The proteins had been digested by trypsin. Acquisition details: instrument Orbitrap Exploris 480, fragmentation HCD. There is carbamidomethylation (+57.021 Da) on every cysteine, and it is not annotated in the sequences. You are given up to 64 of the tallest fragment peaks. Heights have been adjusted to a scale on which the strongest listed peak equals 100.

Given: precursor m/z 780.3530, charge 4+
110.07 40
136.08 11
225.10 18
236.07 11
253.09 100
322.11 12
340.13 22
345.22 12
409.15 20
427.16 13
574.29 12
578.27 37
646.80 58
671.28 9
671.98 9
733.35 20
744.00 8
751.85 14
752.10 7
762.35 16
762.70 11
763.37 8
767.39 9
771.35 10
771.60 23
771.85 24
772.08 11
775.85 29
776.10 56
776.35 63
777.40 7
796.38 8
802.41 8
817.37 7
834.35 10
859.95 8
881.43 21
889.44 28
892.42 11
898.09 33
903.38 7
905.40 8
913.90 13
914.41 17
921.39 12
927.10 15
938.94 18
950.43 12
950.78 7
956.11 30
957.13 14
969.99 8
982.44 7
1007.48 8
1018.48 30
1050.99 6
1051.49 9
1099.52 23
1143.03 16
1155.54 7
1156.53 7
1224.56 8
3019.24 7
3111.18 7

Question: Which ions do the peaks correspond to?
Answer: y3 (345.22), y5 (574.29), y7 (802.41), y8 (889.44), y9 (1018.48), y10 (1155.54), y10 2+ (578.27), y11 2+ (646.80), y14 2+ (796.38), y16 2+ (881.43), y17 2+ (938.94), y18 2+ (1007.48), y18 3+ (671.98), y19 2+ (1050.99), y20 2+ (1099.52), y20 3+ (733.35), y21 2+ (1143.03), y21 3+ (762.35), y22 2+ (1224.56), y24 3+ (898.09), y25 3+ (927.10), y26 3+ (956.11), b2 (253.09), b3 (340.13), b4 (427.16), b6 (671.28), b7 (834.35), b8 (921.39), b17 2+ (913.90), b18 2+ (982.44), b20 3+ (744.00), b3-H2O (322.11), b4-H2O (409.15), b8-H2O (903.38), b17-NH3 2+ (905.40), a2 (225.10), p-H2O 4+ (775.85), p-NH3 4+ (776.10), imm. H (110.07), imm. Y (136.08), p-NH3 4+ isotope (776.35), y19 2+ isotope (1051.49)

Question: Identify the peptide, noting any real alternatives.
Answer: DHSSPFYSPSHN[Deamidated]GLLADHHESLDNDVAR
Reliability: very high

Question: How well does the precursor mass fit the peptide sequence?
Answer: Theoretical m/z 780.3526; mass error +0.5 ppm.